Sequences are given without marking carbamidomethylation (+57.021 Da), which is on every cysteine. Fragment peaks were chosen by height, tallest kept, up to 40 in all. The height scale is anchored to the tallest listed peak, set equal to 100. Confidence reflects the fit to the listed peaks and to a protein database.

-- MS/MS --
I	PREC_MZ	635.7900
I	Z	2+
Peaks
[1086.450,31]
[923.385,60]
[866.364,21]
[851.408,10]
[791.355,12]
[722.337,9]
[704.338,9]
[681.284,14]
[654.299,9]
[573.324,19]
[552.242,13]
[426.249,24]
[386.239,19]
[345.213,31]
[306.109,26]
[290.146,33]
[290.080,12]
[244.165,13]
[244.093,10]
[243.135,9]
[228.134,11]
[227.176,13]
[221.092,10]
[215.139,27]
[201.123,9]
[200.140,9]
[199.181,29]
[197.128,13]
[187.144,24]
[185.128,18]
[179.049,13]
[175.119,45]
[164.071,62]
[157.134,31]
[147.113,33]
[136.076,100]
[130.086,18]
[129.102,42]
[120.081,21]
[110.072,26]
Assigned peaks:
* 175.119 = y1 +R
* 290.146 = y2 +D
* 552.242 = y4 +FD
* 681.284 = y5 +E
* 866.364 = y7 +GQ
* 923.385 = y8 +G
* 1086.450 = y9 +Y
* 185.128 = b2 +LA
* 157.134 = a2
* 221.092 = int YG
* 120.081 = imm(F)
* 136.076 = imm(Y)
Putative IDs:
1. LAYGGQEFDDR, near certain
PTMs: none; Calculated mass: 1269.5626 Da; Precursor mass error: +2.3 ppm; Intensity explained: 42%; Cleavages seen: 7 of 10; Peptide ends: one end was not made by the enzyme; Stretches of unproven order: L1-A2, G5-Q6, F8-D9

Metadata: The study covers Spodoptera frugiperda and Trichoplusia ni. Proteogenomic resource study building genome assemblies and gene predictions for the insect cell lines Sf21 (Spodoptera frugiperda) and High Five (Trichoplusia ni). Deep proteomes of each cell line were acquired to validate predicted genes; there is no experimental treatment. Sample details: strain: Sf21; material: cells; extract: tryptic peptides, high pH reversed-phase prefractionated; method: MaxQuant Andromeda peak list, HCD FTMS. The protease here was trypsin. Processing: isotope clusters collapsed and converted to charge 1; other peaks left as measured.